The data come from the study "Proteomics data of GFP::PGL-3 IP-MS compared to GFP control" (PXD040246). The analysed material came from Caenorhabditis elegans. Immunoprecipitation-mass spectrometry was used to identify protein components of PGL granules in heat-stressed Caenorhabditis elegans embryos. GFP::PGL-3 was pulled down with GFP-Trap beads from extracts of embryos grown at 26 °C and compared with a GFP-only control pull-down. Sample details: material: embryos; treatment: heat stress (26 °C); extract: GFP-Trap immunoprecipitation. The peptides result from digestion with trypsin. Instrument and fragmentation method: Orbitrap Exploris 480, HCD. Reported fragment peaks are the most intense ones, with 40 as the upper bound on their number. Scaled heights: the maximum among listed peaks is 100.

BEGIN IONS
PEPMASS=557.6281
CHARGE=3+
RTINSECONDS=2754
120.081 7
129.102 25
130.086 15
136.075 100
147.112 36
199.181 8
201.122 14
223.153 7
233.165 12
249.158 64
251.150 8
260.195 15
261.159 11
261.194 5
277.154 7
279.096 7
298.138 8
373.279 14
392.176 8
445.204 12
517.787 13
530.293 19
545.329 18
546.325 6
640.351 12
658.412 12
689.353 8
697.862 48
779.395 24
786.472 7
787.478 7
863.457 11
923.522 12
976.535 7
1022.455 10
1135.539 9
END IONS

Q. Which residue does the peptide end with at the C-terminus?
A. It is lysine (K).

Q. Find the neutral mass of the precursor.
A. With 1.00728 as the proton mass, (m/z − 1.00728) × 3 = 1669.862 Da.

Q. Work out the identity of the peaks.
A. y1 = 147.112 | y2 = 260.195 | y3 = 373.279 | y5 = 545.329 | y6 = 658.412 | y7 = 786.472 | y8 = 923.522 | y11^2 = 640.351 | y12^2 = 697.862 | y13^2 = 779.395 | b2 = 277.154 | b3 = 392.176 | y1-H2O = 129.102 | y1-NH3 = 130.086 | y9-NH3^2 = 517.787 | y12-NH3^2 = 689.353 | a2 = 249.158 | YD internal = 279.096 | immonium Y = 136.075

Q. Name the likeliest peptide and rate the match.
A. LYDLDQHQLGDLIK
How sure: high
Could also be: n/a

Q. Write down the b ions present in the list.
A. b2 and b3.